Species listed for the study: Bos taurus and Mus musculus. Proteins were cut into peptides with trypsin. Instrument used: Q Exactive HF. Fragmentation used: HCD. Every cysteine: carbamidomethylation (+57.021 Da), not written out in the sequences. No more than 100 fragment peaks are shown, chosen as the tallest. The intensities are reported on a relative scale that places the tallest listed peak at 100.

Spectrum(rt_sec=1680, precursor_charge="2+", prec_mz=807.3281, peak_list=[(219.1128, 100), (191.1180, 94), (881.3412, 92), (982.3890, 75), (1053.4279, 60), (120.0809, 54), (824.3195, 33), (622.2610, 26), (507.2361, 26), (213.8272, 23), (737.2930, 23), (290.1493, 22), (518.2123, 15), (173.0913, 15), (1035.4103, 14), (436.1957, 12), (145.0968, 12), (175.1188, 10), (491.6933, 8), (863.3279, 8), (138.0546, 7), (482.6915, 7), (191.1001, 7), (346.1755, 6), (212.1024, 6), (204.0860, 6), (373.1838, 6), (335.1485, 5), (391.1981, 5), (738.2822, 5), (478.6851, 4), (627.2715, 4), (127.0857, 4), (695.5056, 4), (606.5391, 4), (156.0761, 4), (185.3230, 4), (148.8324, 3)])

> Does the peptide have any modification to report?
No, none to report.

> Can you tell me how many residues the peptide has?
16 amino acid residues.

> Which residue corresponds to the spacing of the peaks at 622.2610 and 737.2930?
The interval measures 115.0320 and matches aspartate (D), residue mass 115.0269.

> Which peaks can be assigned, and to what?
y1 +R: 175.12
y2 +C: 335.15
y3 +T: 436.20
y4 +A: 507.24
y5 +D: 622.26
y6 +D: 737.29
y7 +S: 824.32
y8 +G: 881.34
y8-H2O: 863.33
int(AFA): 290.15
imm. F: 120.08

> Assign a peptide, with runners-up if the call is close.
PSGDAFASGSDDATCR - 99%

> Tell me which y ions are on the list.
y1, y2, y3, y4, y5, y6, y7 and y8.